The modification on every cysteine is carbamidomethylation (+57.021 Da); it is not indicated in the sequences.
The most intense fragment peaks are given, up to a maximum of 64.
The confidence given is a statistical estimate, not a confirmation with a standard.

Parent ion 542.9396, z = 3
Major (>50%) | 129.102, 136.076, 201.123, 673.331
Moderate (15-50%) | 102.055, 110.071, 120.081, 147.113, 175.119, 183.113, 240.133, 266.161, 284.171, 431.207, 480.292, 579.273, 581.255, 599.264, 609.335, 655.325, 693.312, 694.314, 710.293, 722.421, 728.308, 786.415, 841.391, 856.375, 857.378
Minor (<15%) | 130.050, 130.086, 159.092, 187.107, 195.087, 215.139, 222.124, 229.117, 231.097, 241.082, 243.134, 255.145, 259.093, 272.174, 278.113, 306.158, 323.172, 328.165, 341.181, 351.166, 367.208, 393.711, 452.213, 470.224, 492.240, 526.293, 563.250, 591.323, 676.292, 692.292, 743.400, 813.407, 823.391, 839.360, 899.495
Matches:
- (-17.03)-QKTEEELLEIM(+15.99)HK, 0.99
PTMs: cyclisation to pyroglutamate on the N-terminus and oxidation on M11 | Chemical formula: C70H115N17O25S | Calculated monoisotopic mass: 1625.7971 Da | Explained intensity: 50% | Cleavages seen: 10 of 12 | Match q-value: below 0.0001 | From protein: Carboxylesterase 1F (Ces1f, Q91WU0) | Residues: 287-299 | Species: Mus musculus | Observed mass: 1625.797 Da | Order not shown by the fragments: Q1-K2, E9-I10
Annotation: y1 at 147.113; y2 at 284.171; y3 at 431.207; y5 at 673.331; y6 at 786.415; y6++ at 393.711; y7 at 899.495; b2 at 240.133; b3 at 341.181; b4 at 470.224; b5 at 599.264; b6 at 728.308; b7 at 841.391; y1-H2O at 129.102; y1-NH3 at 130.086; y2-H2O at 266.161; y3-CH4SO at 367.208; y4-CH4SO at 480.292; y5-CH4SO at 609.335; y5-H2O at 655.325; y5-H2O++ at 328.165; y6-CH4SO at 722.421; b2-H2O at 222.124; b3-H2O at 323.172; b4-H2O at 452.213; b5-H2O at 581.255; b6-H2O at 710.293; imm(E) at 102.055; imm(H) at 110.071
Likely interfering peptide: EVYNSWMR/2 at m/z 542.75, with y1 at 175.119; b2 at 229.117; y2 at 306.158; y3 at 492.240; y4 at 579.273; y5 at 693.312; y6 at 856.375

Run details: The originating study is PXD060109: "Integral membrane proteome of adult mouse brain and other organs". Derived from Mus musculus. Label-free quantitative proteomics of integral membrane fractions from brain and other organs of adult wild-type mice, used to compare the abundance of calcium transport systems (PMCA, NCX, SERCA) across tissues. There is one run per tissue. Experimental condition: genotype: wild type; material: kidney; extract: integral membrane fraction (carbonate-extracted); time: adult. The peptides result from digestion with trypsin.